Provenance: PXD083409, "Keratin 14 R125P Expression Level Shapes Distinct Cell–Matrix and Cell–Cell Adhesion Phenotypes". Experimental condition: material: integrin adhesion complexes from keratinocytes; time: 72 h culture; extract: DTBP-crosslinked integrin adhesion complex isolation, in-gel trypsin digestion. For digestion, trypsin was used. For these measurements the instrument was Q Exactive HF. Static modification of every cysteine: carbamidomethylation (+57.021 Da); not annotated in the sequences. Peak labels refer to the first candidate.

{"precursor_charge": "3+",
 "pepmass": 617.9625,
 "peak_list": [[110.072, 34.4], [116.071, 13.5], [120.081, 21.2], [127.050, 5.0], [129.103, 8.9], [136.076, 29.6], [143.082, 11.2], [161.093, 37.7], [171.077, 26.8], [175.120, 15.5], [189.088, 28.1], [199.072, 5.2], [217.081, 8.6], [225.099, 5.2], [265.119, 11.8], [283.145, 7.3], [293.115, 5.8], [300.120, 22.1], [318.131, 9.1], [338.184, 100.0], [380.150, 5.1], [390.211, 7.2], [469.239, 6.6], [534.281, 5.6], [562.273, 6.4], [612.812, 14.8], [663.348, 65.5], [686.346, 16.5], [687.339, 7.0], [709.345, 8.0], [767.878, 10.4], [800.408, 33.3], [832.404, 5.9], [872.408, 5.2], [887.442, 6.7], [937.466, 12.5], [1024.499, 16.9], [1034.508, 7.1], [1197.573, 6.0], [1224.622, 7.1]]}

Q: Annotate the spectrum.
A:
mz,ion
338.184,y2
663.348,y5
161.093,a2
110.072,imm. H
800.408,y6
136.076,imm. Y
189.088,b2
171.077,b2-H2O
300.120,b3-H2O
120.081,imm. F
1024.499,y8
686.346,y11 2+
175.120,y1
612.812,y10 2+
937.466,y7
265.119,int EY-CO
767.878,y12 2+
318.131,b3
217.081,int SE
1224.622,y10
469.239,y7 2+
832.404,y13 2+
293.115,int EY
199.072,int SE-H2O
225.099,int SH
380.150,int SEY

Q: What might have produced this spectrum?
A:
1) TSEYFSLSHHPLDYR, 99%